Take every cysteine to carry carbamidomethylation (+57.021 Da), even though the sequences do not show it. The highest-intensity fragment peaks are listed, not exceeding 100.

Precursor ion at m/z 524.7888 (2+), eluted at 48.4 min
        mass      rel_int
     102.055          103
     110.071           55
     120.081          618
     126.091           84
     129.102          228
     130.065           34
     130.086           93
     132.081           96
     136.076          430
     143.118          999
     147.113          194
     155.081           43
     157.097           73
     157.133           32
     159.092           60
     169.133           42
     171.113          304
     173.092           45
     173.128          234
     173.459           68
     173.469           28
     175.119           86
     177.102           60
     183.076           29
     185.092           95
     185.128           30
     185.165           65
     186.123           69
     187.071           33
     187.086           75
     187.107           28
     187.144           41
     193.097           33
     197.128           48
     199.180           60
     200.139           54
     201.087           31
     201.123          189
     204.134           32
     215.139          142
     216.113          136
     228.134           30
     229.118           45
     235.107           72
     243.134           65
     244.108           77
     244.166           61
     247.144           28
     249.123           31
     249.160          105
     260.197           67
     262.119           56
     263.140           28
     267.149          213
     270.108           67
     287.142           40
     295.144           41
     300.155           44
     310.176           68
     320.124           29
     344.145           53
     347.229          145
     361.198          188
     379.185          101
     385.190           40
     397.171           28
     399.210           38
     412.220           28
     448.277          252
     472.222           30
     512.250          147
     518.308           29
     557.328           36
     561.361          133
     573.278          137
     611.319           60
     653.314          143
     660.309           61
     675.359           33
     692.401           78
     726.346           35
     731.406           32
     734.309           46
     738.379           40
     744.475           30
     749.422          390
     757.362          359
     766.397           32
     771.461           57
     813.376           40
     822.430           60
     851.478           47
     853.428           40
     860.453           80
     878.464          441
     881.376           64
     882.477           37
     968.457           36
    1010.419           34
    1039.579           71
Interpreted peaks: 147.113 is y1, 260.197 is y2, 347.229 is y3, 448.277 is y4, 561.361 is y5, 692.401 is y6, 749.422 is y7, 878.464 is y8, 171.113 is b2, 300.155 is b3, 129.102 is y1-H2O, 130.086 is y1-NH3, 731.406 is y7-H2O, 860.453 is y8-H2O, 143.118 is a2, 102.055 is immonium E
Suggested sequence: GLEGMITSIK
Chance of being right: 99%
Also possible: none
Modified residues: none
Monoisotopic mass: 1047.5634 Da
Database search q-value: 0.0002
Measured neutral mass: 1047.563 Da
Order not shown by the fragments: G1-L2

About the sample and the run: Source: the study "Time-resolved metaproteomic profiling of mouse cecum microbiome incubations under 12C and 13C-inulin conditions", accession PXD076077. The peptides result from digestion with trypsin. For these measurements the instrument was Orbitrap Fusion and fragmentation was done by HCD.